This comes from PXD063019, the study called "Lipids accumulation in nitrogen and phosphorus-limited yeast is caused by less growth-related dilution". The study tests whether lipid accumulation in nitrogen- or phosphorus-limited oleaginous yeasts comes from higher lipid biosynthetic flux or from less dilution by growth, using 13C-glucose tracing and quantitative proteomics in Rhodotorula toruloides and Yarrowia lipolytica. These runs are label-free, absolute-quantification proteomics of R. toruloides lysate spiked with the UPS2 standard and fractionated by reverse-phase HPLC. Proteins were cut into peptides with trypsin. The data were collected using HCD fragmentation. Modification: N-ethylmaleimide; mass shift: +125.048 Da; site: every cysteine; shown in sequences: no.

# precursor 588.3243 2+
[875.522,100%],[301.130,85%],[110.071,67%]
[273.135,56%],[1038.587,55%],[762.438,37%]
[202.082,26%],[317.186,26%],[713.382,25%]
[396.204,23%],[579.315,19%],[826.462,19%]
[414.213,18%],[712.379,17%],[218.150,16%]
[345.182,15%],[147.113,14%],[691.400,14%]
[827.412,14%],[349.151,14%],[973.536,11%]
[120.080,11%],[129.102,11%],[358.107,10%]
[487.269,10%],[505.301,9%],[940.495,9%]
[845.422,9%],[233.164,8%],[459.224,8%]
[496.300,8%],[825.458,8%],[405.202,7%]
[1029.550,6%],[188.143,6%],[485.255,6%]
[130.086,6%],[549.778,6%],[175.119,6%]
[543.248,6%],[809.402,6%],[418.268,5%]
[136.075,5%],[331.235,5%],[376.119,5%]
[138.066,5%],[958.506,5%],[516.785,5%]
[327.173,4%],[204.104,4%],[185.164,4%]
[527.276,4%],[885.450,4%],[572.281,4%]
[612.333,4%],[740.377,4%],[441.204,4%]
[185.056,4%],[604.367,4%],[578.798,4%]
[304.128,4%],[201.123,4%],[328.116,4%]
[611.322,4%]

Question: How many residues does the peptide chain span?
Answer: 11 residues long.

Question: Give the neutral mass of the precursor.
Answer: Applying (m/z − 1.00728) × 2 yields 1174.634 Da.

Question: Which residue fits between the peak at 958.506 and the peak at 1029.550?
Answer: A gap of 71.044 fits alanine (A), residue mass 71.037.

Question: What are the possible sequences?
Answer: HYLASVSSLAK (secure)

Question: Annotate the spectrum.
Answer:
m/z 110.071: imm H
m/z 129.102: y1-H2O
m/z 130.086: y1-NH3
m/z 136.075: imm Y
m/z 147.113: y1
m/z 201.123: y2-NH3
m/z 218.150: y2
m/z 273.135: a2
m/z 301.130: b2
m/z 327.173: b6-H2O(2+)
m/z 331.235: y3
m/z 396.204: b3-H2O
m/z 414.213: b3
m/z 418.268: y4
m/z 485.255: b4
m/z 505.301: y5
m/z 572.281: b5
m/z 579.315: precursor-H2O(2+)
m/z 604.367: y6
m/z 691.400: y7
m/z 740.377: b7-H2O
m/z 762.438: y8
m/z 827.412: b8-H2O
m/z 845.422: b8
m/z 875.522: y9
m/z 940.495: b9-H2O
m/z 958.506: b9
m/z 1029.550: b10
m/z 1038.587: y10

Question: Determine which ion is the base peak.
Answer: At m/z 875.522: y9, corresponding to the last 9 residues (LASVSSLAK), charge 1+.

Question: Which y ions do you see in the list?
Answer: y1, y2, y3, y4, y5, y6, y7, y8, y9 and y10.

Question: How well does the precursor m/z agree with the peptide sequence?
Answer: That is an error of -0.5 ppm, since the calculated m/z is 588.3246.